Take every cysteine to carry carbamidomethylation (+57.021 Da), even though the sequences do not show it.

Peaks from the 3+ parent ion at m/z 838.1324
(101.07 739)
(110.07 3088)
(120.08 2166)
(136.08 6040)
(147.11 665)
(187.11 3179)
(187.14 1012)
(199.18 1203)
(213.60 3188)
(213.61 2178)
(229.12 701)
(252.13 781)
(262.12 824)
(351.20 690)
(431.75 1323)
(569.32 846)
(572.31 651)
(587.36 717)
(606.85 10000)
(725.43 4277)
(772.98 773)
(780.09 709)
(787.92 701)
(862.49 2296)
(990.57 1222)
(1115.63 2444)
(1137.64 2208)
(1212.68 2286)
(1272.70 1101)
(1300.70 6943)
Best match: LLQGRPPLDFYPPGVHPSGLVPR (0.90)
Mods: none
Chemical formula: C118H182N32O29
Share of listed intensity explained: 78%
Bonds covered: 6 of 22
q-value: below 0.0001
Source protein: Protein PRRC2A (Prrc2a, Q7TSC1)
Protein positions: 734-756
Species: Mus musculus
Assigned peaks: Imm-Q = 101.07; Imm-H = 110.07; Imm-F = 120.08; Imm-Y = 136.08; a2 = 199.18; int. LD = 229.12; int. PPG = 252.13; int. PPGV = 351.20; y8^2 = 431.75; b10^2 = 569.32; y12^2 = 606.85; y7 = 725.43; y8 = 862.49; b9 = 990.57; y11 = 1115.63; b10 = 1137.64; y12 = 1212.68; a11 = 1272.70; b11 = 1300.70

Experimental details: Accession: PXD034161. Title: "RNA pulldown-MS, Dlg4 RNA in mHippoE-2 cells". The sample was obtained from Mus musculus. Recorded for this sample: strain: mHippoE-2; material: hippocampal cell line lysate; extract: RNA pulldown, streptavidin-agarose, biotin elution. Digestion enzyme: trypsin. Source instrument: Q Exactive HF.